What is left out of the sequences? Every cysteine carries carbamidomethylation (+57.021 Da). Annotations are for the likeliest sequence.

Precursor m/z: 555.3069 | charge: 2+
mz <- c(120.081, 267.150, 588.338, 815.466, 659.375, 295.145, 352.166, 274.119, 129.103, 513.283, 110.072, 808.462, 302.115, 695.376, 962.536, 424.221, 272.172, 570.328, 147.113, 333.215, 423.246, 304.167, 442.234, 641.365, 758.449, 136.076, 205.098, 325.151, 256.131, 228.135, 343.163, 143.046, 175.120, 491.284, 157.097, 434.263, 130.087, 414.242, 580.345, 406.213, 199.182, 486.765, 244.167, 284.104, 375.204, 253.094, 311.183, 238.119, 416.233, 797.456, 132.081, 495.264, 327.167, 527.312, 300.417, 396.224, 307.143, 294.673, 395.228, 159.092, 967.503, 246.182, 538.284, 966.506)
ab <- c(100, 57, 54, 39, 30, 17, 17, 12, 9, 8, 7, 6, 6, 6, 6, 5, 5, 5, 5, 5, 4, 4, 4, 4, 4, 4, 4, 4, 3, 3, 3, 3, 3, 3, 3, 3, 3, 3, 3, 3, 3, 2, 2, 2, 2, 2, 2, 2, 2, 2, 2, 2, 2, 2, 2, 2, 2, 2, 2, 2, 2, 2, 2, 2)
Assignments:
mz,ion
120.08,immonium F
267.15,a2
588.34,y6
815.47,y9
659.38,y7
295.15,b2
352.17,b3
129.10,y1-H2O
962.54,y10
570.33,y6-H2O
147.11,y1
333.22,y3
304.17,int FGV
442.23,int PGTSV
641.37,y7-H2O
758.45,y8
205.10,int FG
256.13,int PGT
228.14,int GVA
343.16,int PGTS
491.28,y5
157.10,int GV
434.26,y4
130.09,y1-NH3
375.20,int FGVA
238.12,int PGT-H2O
797.46,y9-H2O
327.17,int APGT
294.67,y6++
246.18,y2
Peptide candidates:
* FFGVAPGTSVK, probability 99%
Chemical formula: C53H80N12O14
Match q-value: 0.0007
Source protein: Phosphoenolpyruvate carboxykinase, cytosolic [GTP] (PCK1, P35558)
Protein positions: 332-342
Species: Homo sapiens
Measured neutral mass: 1108.599 Da
Cleavage: one end was not made by the enzyme

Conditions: Species of origin: Homo sapiens. Proteolysis was carried out with trypsin. How were the spectra acquired? On Q Exactive, using HCD.